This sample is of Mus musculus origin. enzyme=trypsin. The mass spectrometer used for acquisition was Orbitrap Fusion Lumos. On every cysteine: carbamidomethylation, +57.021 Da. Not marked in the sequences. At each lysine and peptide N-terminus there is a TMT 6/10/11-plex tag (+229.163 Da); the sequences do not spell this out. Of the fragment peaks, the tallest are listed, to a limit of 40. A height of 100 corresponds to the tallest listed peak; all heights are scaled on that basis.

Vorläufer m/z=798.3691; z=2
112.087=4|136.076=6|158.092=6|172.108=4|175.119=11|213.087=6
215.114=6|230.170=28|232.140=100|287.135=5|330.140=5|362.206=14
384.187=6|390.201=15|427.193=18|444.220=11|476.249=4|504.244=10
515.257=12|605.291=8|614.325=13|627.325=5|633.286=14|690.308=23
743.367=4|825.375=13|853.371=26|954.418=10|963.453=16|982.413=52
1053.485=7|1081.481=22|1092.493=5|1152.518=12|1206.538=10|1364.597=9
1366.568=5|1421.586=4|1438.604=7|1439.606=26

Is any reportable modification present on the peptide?
None.

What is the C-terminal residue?
The residue is arginine (R).

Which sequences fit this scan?
CNEGYEVAPDGR (very strong)

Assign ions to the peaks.
immonium R-17	112.087
immonium Y	136.076
y(1)-17	158.092
y(1)	175.119
PD internal	213.087
y(2)-17	215.114
tag ion	230.170
y(2)	232.140
y(3)-17	330.140
a(1)	362.206
b(1)	390.201
y(4)-17	427.193
y(4)	444.220
a(2)	476.249
b(2)	504.244
y(5)	515.257
a(3)	605.291
y(6)	614.325
b(3)	633.286
b(4)	690.308
y(7)	743.367
a(5)	825.375
b(5)	853.371
a(6)	954.418
y(9)	963.453
b(6)	982.413
a(7)	1053.485
b(7)	1081.481
y(10)	1092.493
b(8)	1152.518
y(11)	1206.538
b(10)	1364.597